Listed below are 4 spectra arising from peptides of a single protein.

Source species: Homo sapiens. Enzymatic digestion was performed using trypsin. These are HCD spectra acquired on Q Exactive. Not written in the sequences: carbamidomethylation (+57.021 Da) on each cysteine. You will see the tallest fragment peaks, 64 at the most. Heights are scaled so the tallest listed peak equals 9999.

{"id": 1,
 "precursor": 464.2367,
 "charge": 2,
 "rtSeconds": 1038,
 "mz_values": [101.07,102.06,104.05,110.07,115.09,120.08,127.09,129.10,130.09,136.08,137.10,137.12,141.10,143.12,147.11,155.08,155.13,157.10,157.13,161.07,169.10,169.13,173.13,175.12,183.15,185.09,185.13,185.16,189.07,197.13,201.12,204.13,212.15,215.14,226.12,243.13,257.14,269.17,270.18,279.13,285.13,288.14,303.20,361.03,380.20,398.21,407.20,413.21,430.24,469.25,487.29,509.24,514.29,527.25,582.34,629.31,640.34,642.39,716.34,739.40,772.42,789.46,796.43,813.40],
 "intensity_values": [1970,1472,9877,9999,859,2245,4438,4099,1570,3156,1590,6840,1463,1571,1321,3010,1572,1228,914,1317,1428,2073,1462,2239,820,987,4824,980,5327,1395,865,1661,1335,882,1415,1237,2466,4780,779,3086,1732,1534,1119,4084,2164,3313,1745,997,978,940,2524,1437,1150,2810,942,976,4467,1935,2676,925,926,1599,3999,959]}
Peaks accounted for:
102.06  immonium E
104.05  immonium M
137.12  y1-H2O+
155.13  y1+
161.07  a2+
189.07  b2+
212.15  y2+
269.17  y3+
270.18  GVL internal
288.14  b3+
380.20  y4-H2O+
398.21  y4+
509.24  y5-H2O+
527.25  y5+
640.34  y6+
739.40  y7+
796.43  y8+
Best candidate: MGVLEEGGK(+8)
Posterior probability: 99%

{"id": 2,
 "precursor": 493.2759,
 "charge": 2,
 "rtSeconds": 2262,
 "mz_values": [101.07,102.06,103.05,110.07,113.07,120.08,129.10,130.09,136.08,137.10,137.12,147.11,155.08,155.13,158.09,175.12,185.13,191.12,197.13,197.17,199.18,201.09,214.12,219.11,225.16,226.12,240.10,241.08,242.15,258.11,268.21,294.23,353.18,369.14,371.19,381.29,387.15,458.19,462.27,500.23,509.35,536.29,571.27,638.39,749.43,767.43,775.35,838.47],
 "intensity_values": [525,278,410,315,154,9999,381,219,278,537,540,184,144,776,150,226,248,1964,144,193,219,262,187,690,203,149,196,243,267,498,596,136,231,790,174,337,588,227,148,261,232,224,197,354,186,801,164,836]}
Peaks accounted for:
101.07  immonium Q
102.06  immonium E
120.08  immonium F
137.12  y1-H2O+
155.13  y1+
191.12  a2+
201.09  AE internal
219.11  b2+
240.10  EQ-H2O internal
242.15  QL internal
258.11  EQ internal
268.21  y2+
353.18  EQL-H2O internal
369.14  EEQ-H2O internal
371.19  EQL internal
381.29  y3+
387.15  EEQ internal
458.19  AEEQ internal
500.23  EEQL internal
509.35  y4+
638.39  y5+
749.43  y6-H2O+
767.43  y6+
838.47  y7+
Best candidate: FAEEQLLK(+8)
Posterior probability: 99%

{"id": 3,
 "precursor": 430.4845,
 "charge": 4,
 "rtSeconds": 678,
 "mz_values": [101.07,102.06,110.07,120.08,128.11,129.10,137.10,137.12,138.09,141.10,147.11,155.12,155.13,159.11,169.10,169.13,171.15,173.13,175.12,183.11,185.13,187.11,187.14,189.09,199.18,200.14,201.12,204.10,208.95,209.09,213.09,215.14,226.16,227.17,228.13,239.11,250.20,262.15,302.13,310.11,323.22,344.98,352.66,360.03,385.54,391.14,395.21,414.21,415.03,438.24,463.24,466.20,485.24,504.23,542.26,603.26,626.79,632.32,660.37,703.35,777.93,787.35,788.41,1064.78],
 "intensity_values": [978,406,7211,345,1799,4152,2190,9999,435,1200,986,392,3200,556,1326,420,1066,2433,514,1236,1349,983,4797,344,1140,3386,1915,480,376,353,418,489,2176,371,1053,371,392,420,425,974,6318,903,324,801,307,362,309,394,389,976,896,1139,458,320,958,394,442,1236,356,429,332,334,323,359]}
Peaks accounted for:
101.07  immonium Q
110.07  immonium H
137.12  y1-H2O+
155.13  y1+
173.13  a2+
183.11  b2-H2O+
201.12  b2+
226.16  y2+
310.11  GHD internal
323.22  y3+
438.24  y4+
463.24  y9++
626.79  y12-NH3++
632.32  y6+
703.35  y13++
788.41  y8+
Best candidate: VTLK(+8)QDTHGVGHDPAK(+8)
Posterior probability: 99%

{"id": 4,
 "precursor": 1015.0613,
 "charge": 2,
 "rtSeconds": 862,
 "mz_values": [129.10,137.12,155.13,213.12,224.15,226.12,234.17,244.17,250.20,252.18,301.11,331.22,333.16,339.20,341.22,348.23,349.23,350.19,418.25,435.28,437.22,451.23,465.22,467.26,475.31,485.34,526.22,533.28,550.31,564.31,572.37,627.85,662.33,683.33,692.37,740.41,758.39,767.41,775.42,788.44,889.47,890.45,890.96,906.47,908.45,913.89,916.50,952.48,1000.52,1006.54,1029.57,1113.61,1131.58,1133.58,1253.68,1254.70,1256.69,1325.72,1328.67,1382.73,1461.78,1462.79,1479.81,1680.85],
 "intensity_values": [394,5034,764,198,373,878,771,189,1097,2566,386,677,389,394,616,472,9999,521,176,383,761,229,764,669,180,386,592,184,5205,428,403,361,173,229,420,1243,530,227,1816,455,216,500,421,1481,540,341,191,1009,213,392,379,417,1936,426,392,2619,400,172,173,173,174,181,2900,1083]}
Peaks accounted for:
137.12  y1-H2O+
155.13  y1+
224.15  SK(+8) internal
226.12  PQ internal
234.17  y2-H2O+
250.20  b2+
252.18  y2+
301.11  GQD internal
331.22  y3-H2O+
339.20  PQL internal
349.23  y3+
418.25  b4-NH3+
435.28  b4+
437.22  K(+8)GQD internal
451.23  PGAPQ internal
467.26  PQLQ internal
485.34  y4+
533.28  b5-NH3+
550.31  b5+
564.31  PGAPQL internal
572.37  y5+
627.85  y11++
683.33  PQLQSE internal
740.41  y14++
758.39  b8-NH3+
775.42  b8+
788.44  y7+
889.47  b17++
890.45  y17++
916.50  y8+
1000.52  b10+
1006.54  precursor-NH3++
1029.57  y9+
1113.61  b11+
1254.70  y11+
1325.72  y12+
1382.73  y13+
1461.78  y14-H2O+
1462.79  y14-NH3+
1479.81  y14+
Best candidate: LK(+8)GQDPGAPQLQSESK(+8)PPK(+8)
Posterior probability: 99%

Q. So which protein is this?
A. G patch domain-containing protein 4 (GPATCH4, Q5T3I0).

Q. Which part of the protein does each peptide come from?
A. FAEEQLLK (14-21), VTLKQDTHGVGHDPAK (43-58), LKGQDPGAPQLQSESKPPK (185-203), MGVLEEGGK (303-311).

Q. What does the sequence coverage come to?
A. They account for 52 of the protein's 446 residues (12%).